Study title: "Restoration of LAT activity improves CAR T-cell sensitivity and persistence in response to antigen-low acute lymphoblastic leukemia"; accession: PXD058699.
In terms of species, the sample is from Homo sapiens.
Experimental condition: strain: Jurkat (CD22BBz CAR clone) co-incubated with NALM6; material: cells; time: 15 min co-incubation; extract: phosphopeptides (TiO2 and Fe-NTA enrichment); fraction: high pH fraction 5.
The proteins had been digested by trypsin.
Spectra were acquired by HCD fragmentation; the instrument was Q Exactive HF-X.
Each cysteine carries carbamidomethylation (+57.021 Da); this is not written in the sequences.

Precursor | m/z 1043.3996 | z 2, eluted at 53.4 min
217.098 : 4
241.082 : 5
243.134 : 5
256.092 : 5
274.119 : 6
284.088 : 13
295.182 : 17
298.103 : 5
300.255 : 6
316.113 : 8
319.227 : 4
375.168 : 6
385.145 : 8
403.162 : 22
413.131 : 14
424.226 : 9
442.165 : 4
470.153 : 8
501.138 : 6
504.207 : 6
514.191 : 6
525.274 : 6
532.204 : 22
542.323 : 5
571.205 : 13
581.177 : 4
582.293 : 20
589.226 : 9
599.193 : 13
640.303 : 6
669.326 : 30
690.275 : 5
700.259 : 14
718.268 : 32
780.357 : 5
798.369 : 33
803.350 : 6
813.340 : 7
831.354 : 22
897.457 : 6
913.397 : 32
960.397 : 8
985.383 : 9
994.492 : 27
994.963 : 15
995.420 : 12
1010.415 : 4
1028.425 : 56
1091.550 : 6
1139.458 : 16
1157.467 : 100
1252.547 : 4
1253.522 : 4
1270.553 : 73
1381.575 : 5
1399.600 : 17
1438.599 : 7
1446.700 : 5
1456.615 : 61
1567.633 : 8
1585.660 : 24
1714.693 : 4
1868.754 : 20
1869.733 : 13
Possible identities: {"FS[Phospho]GEEGEIEDDESGTENR[Label:13C(6)]": 0.99}
Modifications: phosphorylation on S2 and a heavy SILAC label on R18; Formula: C73[13C]6H119N22O42P; Monoisotopic mass: 2084.7791 Da; Precursor error: +2.7 ppm; Explained intensity: 71%; Protein match: Thyroid hormone receptor-associated protein 3 (THRAP3, Q9Y2W1); Residues: 927-944; Measured neutral mass: 2084.785 Da
Ions assigned: 217.098 is b2-H3PO4+; 243.134 is internal EI; 274.119 is b3-H3PO4+; 295.182 is y2+; 298.103 is internal GEE-H2O; 316.113 is internal GEE; 403.162 is b4-H3PO4+; 424.226 is y3+; 501.138 is b4+; 525.274 is y4+; 532.204 is b5-H3PO4+; 582.293 is y5+; 589.226 is b6-H3PO4+; 669.326 is y6+; 718.268 is b7-H3PO4+; 780.357 is y7-H2O+; 798.369 is y7+; 831.354 is b8-H3PO4+; 913.397 is y8+; 960.397 is b9-H3PO4+; 1010.415 is y9-H2O+; 1028.425 is y9+; 1139.458 is y10-H2O+; 1157.467 is y10+; 1252.547 is y11-H2O+; 1253.522 is y11-NH3+; 1270.553 is y11+; 1381.575 is y12-H2O+; 1399.600 is y12+; 1438.599 is y13-H2O+; 1456.615 is y13+; 1567.633 is y14-H2O+; 1585.660 is y14+; 1714.693 is y15+